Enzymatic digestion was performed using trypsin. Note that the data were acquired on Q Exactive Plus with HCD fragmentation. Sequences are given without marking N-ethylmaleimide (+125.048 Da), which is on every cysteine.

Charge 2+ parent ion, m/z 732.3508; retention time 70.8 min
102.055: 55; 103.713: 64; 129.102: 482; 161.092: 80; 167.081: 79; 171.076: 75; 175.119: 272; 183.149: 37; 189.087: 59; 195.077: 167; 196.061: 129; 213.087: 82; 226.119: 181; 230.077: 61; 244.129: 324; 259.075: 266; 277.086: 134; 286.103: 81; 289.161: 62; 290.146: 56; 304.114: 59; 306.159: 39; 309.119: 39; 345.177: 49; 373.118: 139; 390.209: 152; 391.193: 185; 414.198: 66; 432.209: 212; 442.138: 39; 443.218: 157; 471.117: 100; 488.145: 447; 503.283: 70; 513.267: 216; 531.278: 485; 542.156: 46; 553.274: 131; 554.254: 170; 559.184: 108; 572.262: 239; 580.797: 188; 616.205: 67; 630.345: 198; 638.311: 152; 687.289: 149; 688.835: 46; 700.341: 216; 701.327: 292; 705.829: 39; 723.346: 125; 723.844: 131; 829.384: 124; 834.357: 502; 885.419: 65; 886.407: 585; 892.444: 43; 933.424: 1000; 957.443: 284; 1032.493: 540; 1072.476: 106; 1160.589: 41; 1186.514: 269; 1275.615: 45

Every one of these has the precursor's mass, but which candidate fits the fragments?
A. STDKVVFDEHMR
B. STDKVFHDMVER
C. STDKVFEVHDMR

A. The b and y ions that match come to 19 for A, 12 for B and 13 for C.

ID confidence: very strong
Ion assignments:
m/z 933.424: y7
m/z 1032.493: y8
m/z 834.357: y6
m/z 531.278: b5
m/z 244.129: internal-DK
m/z 175.119: y1
m/z 572.262: y4
m/z 513.267: b5-H2O
m/z 432.209: b4
m/z 630.345: b6
m/z 580.797: y9++
m/z 554.254: y4-H2O
m/z 443.218: y3
m/z 638.311: y10++
m/z 687.289: y5
m/z 723.844: prec-NH3++
m/z 723.346: prec-H2O++
m/z 286.103: b3-H2O
m/z 161.092: a2
m/z 171.076: b2-H2O
m/z 503.283: a5
m/z 414.198: b4-H2O
m/z 304.114: b3
m/z 189.087: b2
m/z 102.055: immonium E
m/z 345.177: internal-TDK
m/z 688.835: y11++
m/z 1275.615: y10
m/z 892.444: b8
m/z 1160.589: y9
m/z 306.159: y2